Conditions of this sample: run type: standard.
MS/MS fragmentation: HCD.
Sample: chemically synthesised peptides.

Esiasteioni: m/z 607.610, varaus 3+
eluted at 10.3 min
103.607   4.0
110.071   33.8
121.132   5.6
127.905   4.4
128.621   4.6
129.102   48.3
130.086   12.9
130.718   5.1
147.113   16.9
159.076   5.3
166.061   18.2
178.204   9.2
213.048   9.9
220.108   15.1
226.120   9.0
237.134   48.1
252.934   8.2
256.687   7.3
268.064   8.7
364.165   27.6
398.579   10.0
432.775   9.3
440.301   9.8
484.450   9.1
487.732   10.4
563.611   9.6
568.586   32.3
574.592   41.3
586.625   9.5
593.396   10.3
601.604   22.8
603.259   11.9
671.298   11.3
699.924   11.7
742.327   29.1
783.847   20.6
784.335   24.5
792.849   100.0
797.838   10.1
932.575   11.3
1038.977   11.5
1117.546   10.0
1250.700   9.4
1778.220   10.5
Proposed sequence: VHTGERPYKC[Carbamidomethyl]NDC[Carbamidomethyl]GK
How sure: 0.90
Modified residues: carbamidomethylation on C10 and carbamidomethylation on C13; Explained intensity: 52%; Stretches of unproven order: V1-H2, G4-D12, C13-G14
Peak labels: imm H 110.071, y1-H2O 129.102, y1-NH3 130.086, y1 147.113, internal TG 159.076, b2 237.134, y3 364.165, precursor-H2O^3 601.604, y12^2 742.327, y13-H2O^2 783.847, y13-NH3^2 784.335, y13^2 792.849